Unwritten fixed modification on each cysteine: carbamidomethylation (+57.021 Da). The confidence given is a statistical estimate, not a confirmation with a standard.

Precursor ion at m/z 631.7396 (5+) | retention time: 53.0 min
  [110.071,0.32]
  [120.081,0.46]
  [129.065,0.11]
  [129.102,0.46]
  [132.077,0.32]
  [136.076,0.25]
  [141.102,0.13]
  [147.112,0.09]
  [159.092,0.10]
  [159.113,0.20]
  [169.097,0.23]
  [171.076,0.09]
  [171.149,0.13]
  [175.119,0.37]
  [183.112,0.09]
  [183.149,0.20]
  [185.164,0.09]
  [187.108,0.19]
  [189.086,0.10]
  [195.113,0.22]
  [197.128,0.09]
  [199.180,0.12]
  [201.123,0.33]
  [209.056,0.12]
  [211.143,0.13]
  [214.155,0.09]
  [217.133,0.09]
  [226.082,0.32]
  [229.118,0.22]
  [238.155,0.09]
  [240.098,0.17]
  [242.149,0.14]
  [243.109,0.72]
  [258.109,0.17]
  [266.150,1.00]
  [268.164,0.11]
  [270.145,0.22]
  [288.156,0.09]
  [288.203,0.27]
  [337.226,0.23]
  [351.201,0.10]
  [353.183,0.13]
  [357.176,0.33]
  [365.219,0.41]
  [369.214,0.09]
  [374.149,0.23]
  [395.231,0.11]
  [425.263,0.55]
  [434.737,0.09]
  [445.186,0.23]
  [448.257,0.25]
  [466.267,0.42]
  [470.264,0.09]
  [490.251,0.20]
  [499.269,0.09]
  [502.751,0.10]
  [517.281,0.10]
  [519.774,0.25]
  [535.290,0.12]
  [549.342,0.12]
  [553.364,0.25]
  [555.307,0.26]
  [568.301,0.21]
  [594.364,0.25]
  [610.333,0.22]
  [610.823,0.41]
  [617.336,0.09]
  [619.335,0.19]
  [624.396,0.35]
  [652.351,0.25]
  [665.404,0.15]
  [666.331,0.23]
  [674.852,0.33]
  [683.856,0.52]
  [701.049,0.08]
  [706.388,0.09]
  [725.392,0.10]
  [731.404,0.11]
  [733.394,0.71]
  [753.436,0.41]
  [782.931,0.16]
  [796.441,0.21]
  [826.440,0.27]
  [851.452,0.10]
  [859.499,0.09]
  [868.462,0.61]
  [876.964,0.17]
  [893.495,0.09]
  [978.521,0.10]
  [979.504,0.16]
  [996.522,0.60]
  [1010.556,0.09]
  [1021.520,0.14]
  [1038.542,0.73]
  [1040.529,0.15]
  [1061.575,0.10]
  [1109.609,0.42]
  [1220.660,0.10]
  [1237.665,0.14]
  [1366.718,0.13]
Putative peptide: NQMAKPPSLAPPAVTSVVEQLQDEAKHLR (near certain)
Mods: none
Mass error: +0.4 ppm
Explained intensity: 74%
Measured neutral mass: 3153.662 Da
Order not shown by the fragments: N1-Q2, K5-A10, P12-A13
Fragment matches:
- 110.071: Imm-H
- 141.102: int. AP-CO
- 159.113: int. SV-CO
- 169.097: int. AP
- 171.076: int. TS-H2O
- 175.119: y1+
- 183.112: int. SL-H2O
- 187.108: int. SV
- 189.086: int. TS
- 195.113: int. PP
- 201.123: int. SL
- 214.155: int. QL-CO
- 226.082: b2-NH3+
- 229.118: int. VE
- 240.098: int. EQ-H2O
- 242.149: int. QL
- 243.109: b2+
- 258.109: int. EQ
- 266.150: int. APP
- 268.164: int. PAV
- 270.145: int. VTS-H2O
- 288.156: int. VTS
- 288.203: y2+
- 357.176: int. VEQ
- 365.219: int. PPAV
- 369.214: int. PSLA
- 374.149: b3+
- 395.231: int. PPSL
- 425.263: y3+
- 434.737: y7++
- 445.186: b4+
- 466.267: int. PPSLA
- 470.264: int. VEQL
- 490.251: y8-NH3++
- 519.774: b10++
- 553.364: y4+
- 555.307: y9++
- 568.301: b11++
- 610.333: y10-H2O++
- 610.823: y10-NH3++
- 619.335: y10++
- 624.396: y5+
- 652.351: b13++
- 674.852: y11-H2O++
- 683.856: y11++
- 706.388: y19+++
- 733.394: y12++
- 753.436: y6+
- 782.931: y13++
- 826.440: y14++
- 868.462: y7+
- 876.964: y15++
- 978.521: y8-H2O+
- 979.504: y8-NH3+
- 996.522: y8+
- 1010.556: y18++
- 1021.520: b10-NH3+
- 1038.542: b10+
- 1109.609: y9+
- 1237.665: y10+
- 1366.718: y11+

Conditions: Sample conditions: run type: standard. The data were collected using HCD fragmentation. No biological sample was used; the peptides were synthesised.